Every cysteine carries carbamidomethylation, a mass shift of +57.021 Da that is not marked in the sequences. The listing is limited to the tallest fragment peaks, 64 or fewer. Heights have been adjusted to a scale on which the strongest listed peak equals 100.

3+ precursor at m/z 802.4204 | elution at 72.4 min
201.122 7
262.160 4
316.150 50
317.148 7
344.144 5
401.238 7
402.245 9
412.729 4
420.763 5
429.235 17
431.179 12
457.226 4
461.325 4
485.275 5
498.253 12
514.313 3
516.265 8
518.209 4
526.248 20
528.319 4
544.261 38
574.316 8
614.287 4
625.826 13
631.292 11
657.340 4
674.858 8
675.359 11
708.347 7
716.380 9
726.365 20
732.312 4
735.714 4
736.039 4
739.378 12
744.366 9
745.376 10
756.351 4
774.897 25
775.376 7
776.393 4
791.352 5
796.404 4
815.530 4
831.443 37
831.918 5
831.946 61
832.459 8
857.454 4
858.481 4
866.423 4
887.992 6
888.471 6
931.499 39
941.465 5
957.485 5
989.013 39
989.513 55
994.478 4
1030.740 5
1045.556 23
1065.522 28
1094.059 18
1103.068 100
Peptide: SLDLDSIIAEVRAQYEDIAQR
Match probability: 90%
Modified residues: none
Elemental formula: C103H169N29O37
Precursor mass error: +6.6 ppm
Share of listed intensity explained: 72%
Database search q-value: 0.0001
Protein match: Keratin, type II cytoskeletal 3 (KRT3, P12035)
Location: 364-384
Protein's organism: Homo sapiens
Order not shown by the fragments: S1-L2, V11-R21
Fragment assignments: 201.122 b2, 316.150 b3, 429.235 b4, 431.179 internal DLDS, 526.248 b5-H2O, 544.261 b5, 631.292 b6, 674.858 y11++, 675.359 y11++ iso1, 726.365 b7-H2O, 735.714 y19+++, 739.378 y12++, 744.366 b7, 774.897 y13++, 796.404 p-H2O+++, 831.443 y14++, 831.946 y14++ iso1, 857.454 b8, 887.992 y15++, 931.499 y16++, 989.013 y17++, 989.513 y17++ iso1, 1045.556 y18++, 1094.059 y19-H2O++, 1103.068 y19++

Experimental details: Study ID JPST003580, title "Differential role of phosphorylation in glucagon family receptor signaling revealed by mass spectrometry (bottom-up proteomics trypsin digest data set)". Material from Homo sapiens was analysed. The sample: strain: FreeStyle 293-F; material: cells; treatment: vehicle (DMSO); time: 10 min. Cleavage enzyme: trypsin.